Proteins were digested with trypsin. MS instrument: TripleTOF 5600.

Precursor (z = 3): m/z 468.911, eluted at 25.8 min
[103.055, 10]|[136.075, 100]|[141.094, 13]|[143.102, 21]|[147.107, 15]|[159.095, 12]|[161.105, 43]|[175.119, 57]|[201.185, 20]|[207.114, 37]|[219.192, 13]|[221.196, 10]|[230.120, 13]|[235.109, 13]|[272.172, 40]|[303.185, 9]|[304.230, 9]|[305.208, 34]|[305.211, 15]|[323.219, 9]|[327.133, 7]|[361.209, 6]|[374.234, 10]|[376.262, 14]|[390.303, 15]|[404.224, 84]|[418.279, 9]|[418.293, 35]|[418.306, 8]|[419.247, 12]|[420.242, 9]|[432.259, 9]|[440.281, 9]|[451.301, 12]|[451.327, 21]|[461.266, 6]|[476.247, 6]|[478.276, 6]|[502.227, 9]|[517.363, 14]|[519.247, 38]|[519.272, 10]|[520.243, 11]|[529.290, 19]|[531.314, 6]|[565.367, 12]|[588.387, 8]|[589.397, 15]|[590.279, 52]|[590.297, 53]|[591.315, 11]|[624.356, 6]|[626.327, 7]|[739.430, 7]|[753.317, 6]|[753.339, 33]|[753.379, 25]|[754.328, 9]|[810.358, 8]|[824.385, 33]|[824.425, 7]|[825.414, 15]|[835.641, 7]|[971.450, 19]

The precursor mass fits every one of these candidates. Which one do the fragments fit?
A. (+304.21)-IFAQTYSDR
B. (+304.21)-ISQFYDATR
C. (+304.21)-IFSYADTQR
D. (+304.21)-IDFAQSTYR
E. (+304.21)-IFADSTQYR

Result: C, (+304.21)-IFSYADTQR. Ion matches (b and y): 3 for A, 2 for B, 7 for C, 2 for D and 3 for E.

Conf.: 99%
Fragment matches: 175.12 = y1, 404.22 = y3, 519.25 = y4, 590.30 = y5, 753.34 = y6, 418.29 = b1, 565.37 = b2, 502.23 = y4-17, 390.30 = a1, 136.08 = immonium Y, 305.21 = intact tag